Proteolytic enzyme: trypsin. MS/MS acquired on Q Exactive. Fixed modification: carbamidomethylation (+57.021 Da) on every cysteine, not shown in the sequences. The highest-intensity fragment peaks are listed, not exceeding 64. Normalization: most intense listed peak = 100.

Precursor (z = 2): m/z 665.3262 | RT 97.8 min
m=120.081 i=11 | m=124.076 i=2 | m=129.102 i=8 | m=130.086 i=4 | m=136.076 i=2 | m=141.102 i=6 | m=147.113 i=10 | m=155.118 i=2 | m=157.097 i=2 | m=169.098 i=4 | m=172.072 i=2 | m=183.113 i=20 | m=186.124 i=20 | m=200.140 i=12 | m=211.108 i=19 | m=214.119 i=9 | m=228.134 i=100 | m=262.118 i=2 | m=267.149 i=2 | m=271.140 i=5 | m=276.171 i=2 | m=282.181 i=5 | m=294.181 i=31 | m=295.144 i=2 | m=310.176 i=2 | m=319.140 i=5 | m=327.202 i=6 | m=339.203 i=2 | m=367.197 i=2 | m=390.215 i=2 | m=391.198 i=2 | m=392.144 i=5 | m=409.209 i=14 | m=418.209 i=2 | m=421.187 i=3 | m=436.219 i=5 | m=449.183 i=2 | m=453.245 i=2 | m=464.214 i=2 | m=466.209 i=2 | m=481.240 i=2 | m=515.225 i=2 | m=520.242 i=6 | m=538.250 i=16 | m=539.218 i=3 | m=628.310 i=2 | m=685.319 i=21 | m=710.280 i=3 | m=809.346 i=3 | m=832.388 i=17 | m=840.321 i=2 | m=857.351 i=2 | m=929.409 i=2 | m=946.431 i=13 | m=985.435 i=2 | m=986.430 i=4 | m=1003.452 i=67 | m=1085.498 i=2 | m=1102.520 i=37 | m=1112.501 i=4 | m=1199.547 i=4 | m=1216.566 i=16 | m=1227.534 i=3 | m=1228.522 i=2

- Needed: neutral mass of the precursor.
  Mass (neutral) 1328.638 Da, computed as (m/z − 1.00728) × 2.

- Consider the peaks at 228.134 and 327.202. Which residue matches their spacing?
  The gap equals 99.068 and corresponds to valine (V), which has a residue mass of 99.068.

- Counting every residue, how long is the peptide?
  Number of residues: 11.

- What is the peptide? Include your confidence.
  INVGNFFEDFK
Confidence in the match: 99%

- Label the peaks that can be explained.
  y1+ = 147.113 | y2+ = 294.181 | y3+ = 409.209 | y4+ = 538.250 | y5+ = 685.319 | y6+ = 832.388 | y7+ = 946.431 | y8+ = 1003.452 | y9+ = 1102.520 | y10+ = 1216.566 | b2+ = 228.134 | b3+ = 327.202 | y1-H2O+ = 129.102 | y1-NH3+ = 130.086 | y2-H2O+ = 276.171 | y3-H2O+ = 391.198 | y4-H2O+ = 520.242 | y7-NH3+ = 929.409 | y8-H2O+ = 985.435 | y8-NH3+ = 986.430 | y9-NH3+ = 1085.498 | y10-NH3+ = 1199.547 | b2-NH3+ = 211.108 | b3-NH3+ = 310.176 | b4-NH3+ = 367.197 | b5-NH3+ = 481.240 | b6-NH3+ = 628.310 | a2+ = 200.140 | internal-VG = 157.097 | internal-GN = 172.072 | internal-NV-CO = 186.124 | internal-NV = 214.119 | internal-NF = 262.118 | internal-FF-CO = 267.149 | internal-NVG = 271.140 | internal-FF = 295.144 | internal-GNF = 319.140 | internal-FED = 392.144 | internal-VGNF = 418.209 | internal-GNFF = 466.209 | internal-FFED = 539.218 | Imm-F = 120.081